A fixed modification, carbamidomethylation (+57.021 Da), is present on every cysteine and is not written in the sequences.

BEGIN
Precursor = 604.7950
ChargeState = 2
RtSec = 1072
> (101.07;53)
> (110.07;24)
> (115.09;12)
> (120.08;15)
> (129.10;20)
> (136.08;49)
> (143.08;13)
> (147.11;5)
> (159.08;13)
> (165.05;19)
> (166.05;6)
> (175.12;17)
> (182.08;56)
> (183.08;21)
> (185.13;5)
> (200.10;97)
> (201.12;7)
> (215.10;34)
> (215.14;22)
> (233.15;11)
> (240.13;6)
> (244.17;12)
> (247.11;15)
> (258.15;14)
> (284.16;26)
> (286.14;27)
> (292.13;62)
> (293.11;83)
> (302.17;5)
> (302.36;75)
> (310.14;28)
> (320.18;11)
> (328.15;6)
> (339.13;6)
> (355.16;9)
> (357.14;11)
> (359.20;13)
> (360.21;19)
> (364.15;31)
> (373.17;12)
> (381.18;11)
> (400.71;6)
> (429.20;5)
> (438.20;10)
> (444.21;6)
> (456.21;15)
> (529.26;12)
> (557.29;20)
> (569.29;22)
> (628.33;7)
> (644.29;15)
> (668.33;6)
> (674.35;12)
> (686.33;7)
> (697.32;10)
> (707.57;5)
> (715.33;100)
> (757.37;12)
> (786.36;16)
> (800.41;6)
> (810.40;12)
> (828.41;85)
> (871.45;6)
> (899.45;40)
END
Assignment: AAEKEDAIAQY
Reliability: confident, 99%
Other contenders: none close
PTMs: none; Theoretical neutral mass: 1207.5721 Da; Share of listed intensity explained: 51%; Peptide ends: one end was not made by the enzyme; Order not shown by the fragments: E3-E5
Matched peaks: [(101.07, "imm. Q"), (115.09, "a2"), (136.08, "imm. Y"), (143.08, "b2"), (182.08, "y1"), (292.13, "y2-H2O"), (293.11, "y2-NH3"), (310.14, "y2"), (355.16, "internal KED-H2O"), (364.15, "y3-NH3"), (373.17, "internal KED"), (381.18, "y3"), (429.20, "internal EDAI"), (444.21, "internal KEDA"), (529.26, "b5"), (644.29, "b6"), (697.32, "b7-H2O"), (715.33, "b7"), (800.41, "a8"), (810.40, "b8-H2O"), (828.41, "b8"), (871.45, "a9"), (899.45, "b9")]

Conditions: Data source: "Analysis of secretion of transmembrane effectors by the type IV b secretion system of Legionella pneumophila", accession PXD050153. Material from Legionella pneumophila was analysed. Sucrose gradient membrane fractionation into 12 fractions, optional 8 M urea extraction, SDS-PAGE, in-gel trypsin/chymotrypsin digestion; Easy-nLC 1200 reversed phase 57 or 87 min gradient, Q Exactive HF data-dependent HCD. The enzyme used for digestion was trypsin. Fragmented using HCD.